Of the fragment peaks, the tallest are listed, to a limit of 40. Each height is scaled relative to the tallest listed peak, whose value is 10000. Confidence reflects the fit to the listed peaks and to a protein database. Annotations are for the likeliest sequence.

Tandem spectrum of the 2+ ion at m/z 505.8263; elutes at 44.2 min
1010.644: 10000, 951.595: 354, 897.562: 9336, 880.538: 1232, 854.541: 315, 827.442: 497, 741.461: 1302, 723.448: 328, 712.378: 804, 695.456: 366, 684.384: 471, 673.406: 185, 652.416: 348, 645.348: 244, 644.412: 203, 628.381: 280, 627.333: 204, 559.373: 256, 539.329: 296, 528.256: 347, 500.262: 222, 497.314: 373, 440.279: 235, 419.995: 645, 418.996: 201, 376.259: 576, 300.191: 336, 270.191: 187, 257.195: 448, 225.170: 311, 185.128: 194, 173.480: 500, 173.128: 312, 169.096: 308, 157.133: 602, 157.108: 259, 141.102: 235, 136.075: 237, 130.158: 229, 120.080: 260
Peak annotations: nothing assigned
Possible identities: none found
Precursor neutral mass: 1009.638 Da

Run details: The sample is from Homo sapiens. The sample: run type: fraction series; strain: SK-N-MC expressing HLA-A*02:01; material: cells; health: Ewing sarcoma; treatment: untreated; extract: HLA class I peptides (bb7.2 immunoprecipitation); fraction: 9. The spectra come from peptides that were not subjected to protease digestion. Recorded on Orbitrap Fusion.